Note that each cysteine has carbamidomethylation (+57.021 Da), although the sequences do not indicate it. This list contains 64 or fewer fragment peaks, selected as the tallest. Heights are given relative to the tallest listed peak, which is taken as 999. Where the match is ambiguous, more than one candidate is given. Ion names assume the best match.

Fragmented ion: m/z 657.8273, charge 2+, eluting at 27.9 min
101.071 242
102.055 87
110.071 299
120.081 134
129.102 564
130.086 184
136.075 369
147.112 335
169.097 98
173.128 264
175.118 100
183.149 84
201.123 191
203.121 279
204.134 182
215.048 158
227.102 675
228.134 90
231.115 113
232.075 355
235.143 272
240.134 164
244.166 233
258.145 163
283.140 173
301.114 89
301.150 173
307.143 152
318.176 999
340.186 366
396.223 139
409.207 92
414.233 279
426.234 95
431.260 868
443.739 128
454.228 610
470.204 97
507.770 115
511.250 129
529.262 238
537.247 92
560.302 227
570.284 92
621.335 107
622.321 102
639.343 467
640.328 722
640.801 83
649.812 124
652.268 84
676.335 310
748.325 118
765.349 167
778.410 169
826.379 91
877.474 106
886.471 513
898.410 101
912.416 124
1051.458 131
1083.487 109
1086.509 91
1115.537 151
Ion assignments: 147.112 = y1 +K | 778.410 = y6 | 877.474 = y7 +V | 507.770 = y8++ +H | 301.114 = b3 +NGE | 537.247 = b5 +HV | 652.268 = b6 +D | 765.349 = b7 +L | 912.416 = b8 +F | 129.102 = y1-H2O | 130.086 = y1-NH3 | 258.145 = y2-NH3 | 748.325 = b7-NH3 | 101.071 = imm Q | 102.055 = imm E | 110.071 = imm H | 120.081 = imm F
Suggested sequence: NGEHVDLFQQK (0.90)
Monoisotopic mass: 1313.6364 Da; Explained intensity: 21%; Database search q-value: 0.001; Protein match: Myoferlin-like isoform X1 (LOC116291256, A0A6P8HCV5); Protein positions: 2075-2085; Precursor neutral mass: 1313.640 Da

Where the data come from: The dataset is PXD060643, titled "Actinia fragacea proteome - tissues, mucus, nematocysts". The sample under study is from Actinia fragacea. Experimental condition: material: nematocysts; extract: SDT buffer protein extract, trypsin digest. Proteolysis: trypsin. Instrument: Q Exactive HF.